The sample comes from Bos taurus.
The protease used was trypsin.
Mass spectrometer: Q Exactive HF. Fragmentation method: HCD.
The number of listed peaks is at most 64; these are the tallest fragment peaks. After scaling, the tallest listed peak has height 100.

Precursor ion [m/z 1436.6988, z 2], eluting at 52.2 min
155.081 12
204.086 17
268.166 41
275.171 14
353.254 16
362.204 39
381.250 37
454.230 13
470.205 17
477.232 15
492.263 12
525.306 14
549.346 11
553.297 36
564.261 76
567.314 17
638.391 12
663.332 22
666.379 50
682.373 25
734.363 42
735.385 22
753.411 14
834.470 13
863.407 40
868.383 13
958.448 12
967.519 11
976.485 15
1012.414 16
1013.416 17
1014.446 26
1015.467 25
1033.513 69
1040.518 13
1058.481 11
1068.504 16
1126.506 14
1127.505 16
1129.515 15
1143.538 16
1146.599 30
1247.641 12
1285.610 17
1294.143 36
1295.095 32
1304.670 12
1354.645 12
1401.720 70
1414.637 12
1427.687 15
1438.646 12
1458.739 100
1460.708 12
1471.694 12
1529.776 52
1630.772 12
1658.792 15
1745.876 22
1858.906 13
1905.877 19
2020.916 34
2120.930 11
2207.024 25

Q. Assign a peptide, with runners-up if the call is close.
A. {"VGEPGLLSVDC[Carbamidomethyl]SEAGPGTLGLEAVSDSGAK": "secure"}

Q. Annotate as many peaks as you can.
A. 1458.739 [y16], 564.261 [y6], 1401.720 [y15], 1033.513 [y11], 1529.776 [y17], 666.379 [b7], 734.363 [y8], 268.166 [internal PGL], 863.407 [y9], 362.204 [y4], 381.250 [internal PGLL], 553.297 [b6], 1294.143 [y27^2], 2020.916 [y21], 1146.599 [y12], 2207.024 [y23], 1745.876 [y19], 663.332 [y7], 1905.877 [y20], 1285.610 [y27-NH3^2], 976.485 [y10], 477.232 [y5], 1427.687 [parent-H2O^2], 1658.792 [y18], 275.171 [y3], 753.411 [b8], 834.470 [b9-H2O], 155.081 [internal PG], 1247.641 [y13], 1304.670 [y14], 1414.637 [b14], 1471.694 [b15], 967.519 [b10]